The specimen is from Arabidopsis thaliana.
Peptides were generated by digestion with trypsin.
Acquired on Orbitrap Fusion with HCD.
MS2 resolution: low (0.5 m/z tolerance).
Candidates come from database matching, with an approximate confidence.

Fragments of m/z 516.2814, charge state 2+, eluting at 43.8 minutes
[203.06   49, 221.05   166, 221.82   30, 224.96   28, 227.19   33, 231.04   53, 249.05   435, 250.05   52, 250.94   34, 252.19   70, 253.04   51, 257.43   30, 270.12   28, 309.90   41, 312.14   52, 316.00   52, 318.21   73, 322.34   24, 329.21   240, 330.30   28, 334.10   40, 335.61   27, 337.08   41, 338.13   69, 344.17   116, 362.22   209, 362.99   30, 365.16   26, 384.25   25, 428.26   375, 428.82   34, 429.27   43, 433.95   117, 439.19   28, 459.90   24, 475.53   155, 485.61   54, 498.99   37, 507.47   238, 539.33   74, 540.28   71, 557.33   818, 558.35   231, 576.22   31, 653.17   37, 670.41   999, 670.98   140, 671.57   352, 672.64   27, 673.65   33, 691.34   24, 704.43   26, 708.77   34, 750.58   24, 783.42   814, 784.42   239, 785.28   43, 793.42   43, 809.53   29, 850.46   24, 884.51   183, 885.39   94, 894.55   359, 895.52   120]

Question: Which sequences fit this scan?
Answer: M[Oxidation]TLIEVGPR [99%]

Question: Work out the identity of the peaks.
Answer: 221.05: a2, 231.04: b2-H2O, 249.05: b2, 312.14: y3-NH3, 329.21: y3, 334.10: a3, 344.17: b3-H2O, 362.22: b3, 428.26: y4, 433.95: y8-H2O^2, 507.47: p-H2O^2, 539.33: y5-H2O, 557.33: y5, 558.35: y5 13C, 670.41: y6, 783.42: y7, 784.42: y7 13C, 884.51: y8, 885.39: y8 13C

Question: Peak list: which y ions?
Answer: y3, y4, y5, y6, y7 and y8.

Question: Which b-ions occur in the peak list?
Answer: b2 and b3.

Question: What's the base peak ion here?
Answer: The signal at m/z 670.41 corresponds to y6, namely the last 6 residues (IEVGPR), charge 1+.